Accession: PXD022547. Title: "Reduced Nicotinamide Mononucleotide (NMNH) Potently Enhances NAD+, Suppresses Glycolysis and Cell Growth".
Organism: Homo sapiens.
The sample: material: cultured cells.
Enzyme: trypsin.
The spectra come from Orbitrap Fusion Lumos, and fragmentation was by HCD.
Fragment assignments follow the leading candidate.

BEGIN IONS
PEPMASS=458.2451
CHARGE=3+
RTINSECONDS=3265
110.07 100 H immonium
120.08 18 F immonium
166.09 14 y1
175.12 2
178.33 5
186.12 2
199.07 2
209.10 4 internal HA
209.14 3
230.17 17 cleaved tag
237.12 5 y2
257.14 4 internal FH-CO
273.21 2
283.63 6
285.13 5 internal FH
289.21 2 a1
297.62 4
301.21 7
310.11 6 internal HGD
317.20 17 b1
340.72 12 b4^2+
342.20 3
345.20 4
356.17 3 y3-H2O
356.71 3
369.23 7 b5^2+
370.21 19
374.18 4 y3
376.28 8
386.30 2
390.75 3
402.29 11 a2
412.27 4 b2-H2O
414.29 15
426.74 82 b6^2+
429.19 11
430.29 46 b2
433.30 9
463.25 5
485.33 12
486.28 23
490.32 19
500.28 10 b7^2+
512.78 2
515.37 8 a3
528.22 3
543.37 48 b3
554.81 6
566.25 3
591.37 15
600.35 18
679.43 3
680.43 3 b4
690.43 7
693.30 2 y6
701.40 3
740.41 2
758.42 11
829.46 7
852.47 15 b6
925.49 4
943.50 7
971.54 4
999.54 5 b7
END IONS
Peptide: (tmt)-SLLHGDFHAF
Estimated probability: 99%
Not ruled out: none in contention
Modified residues: a TMT 6/10/11-plex tag on the N-terminus
Molecular formula: C62[13C]4H94N15[15N]O16
Error: -0.3 ppm
Cleavages seen: 9 of 9
Precursor neutral mass: 1371.713 Da
Residues whose order the peaks leave open: none